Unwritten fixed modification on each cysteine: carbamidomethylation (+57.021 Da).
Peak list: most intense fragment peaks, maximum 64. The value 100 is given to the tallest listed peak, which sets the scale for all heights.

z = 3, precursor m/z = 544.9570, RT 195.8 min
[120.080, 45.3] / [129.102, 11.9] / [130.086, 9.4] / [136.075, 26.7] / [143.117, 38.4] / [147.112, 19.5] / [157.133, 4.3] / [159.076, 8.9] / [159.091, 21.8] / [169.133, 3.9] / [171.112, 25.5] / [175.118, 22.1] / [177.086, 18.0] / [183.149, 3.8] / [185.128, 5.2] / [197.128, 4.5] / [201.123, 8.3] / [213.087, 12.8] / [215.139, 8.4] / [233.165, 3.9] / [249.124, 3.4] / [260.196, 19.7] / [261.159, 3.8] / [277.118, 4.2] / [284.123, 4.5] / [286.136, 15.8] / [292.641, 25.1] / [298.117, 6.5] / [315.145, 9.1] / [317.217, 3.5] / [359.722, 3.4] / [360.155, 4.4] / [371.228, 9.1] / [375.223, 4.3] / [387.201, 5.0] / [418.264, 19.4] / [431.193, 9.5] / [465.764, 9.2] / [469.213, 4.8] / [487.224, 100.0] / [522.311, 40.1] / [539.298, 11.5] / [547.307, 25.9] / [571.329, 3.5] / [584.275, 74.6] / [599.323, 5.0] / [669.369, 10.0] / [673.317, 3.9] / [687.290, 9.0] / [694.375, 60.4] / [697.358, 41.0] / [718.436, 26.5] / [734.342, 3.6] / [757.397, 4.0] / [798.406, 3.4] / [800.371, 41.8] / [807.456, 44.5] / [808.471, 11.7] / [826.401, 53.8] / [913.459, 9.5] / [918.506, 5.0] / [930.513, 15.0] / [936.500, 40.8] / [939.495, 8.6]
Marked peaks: 147.112 = y(1)+, 317.217 = y(3)+, 418.264 = y(4)+, 547.307 = y(5)+, 694.375 = y(6)+, 807.456 = y(7)+, 936.500 = y(8)+, 487.224 = b(5)+, 584.275 = b(6)+, 292.641 = b(6)++, 697.358 = b(7)+, 826.401 = b(8)+, 129.102 = y(1)-H2O+, 130.086 = y(1)-NH3+, 201.123 = y(4)-NH3++, 469.213 = b(5)-H2O+, 669.369 = a(7)+, 798.406 = a(8)+, 143.117 = int. AV-CO, 159.076 = int. TG, 171.112 = int. AV, 213.087 = int. DP, 233.165 = int. LF-CO, 249.124 = int. FE-CO, 261.159 = int. LF, 277.118 = int. FE, 120.080 = immonium F
Rank 1: RTGGDPLELFETAVK (very high, 99%)
Formula: C72H117N19O24 | Monoisotopic mass: 1631.8519 Da | Precursor mass error: -1.7 ppm | Bonds covered: 9 of 14 | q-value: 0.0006 | Cleavage: one end was not made by the enzyme

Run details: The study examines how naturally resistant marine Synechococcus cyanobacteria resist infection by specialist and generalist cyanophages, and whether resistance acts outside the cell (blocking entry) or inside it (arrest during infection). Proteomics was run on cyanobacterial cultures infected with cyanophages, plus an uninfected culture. Experimental condition: organism: Synechococcus; treatment: cyanophage infection. The protease here was trypsin. Measured on Q Exactive (HCD).